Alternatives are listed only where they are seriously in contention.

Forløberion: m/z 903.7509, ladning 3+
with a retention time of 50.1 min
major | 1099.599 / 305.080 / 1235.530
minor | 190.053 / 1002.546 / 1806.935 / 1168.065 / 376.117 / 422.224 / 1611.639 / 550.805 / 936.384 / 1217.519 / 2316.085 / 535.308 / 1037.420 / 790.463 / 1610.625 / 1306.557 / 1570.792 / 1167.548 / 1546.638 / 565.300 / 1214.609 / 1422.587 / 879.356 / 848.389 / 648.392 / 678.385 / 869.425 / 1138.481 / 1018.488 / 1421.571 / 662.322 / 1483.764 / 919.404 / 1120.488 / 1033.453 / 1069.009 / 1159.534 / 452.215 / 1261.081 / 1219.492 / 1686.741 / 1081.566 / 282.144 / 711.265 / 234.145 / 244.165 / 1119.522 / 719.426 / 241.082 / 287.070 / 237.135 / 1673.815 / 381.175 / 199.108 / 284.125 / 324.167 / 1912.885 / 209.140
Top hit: [Acetyl]-M[Oxidation]DAPTTGPAHADANSDPPDAAIISTSK
Estimated confidence: 0.99
Formula: C112H177N31O45S
Mass error: +2.7 ppm
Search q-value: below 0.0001
From protein: Uncharacterized protein (SMACR_00179, A0A8S9A734)
Protein positions: 1-27
Protein's organism: Sordaria macrospora
Matched peaks: b1 = 190.053, PT internal = 199.108, y2 = 234.145, b2-CH4SO = 241.082, DAP internal = 284.125, b2-H2O = 287.070, b2 = 305.080, b3 = 376.117, PPDA internal = 381.175, y4 = 422.224, PPDAA internal = 452.215, y5 = 535.308, PPDAAI internal = 565.300, y6 = 648.392, y7 = 719.426, y8 = 790.463, y10 = 1002.546, y11 = 1099.599, b16-CH4SO = 1546.638, b16 = 1610.625, b16 isotope = 1611.639

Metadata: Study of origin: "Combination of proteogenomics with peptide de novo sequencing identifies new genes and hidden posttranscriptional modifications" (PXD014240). The sample was prepared from Sordaria macrospora. Sample details: strain: R19027 (wild type); genotype: wild type; genome: PRJNA391581; material: mycelium; time: 7 days; medium: BMM liquid medium; method: trypsin digestion, pH 8. The digestion used trypsin.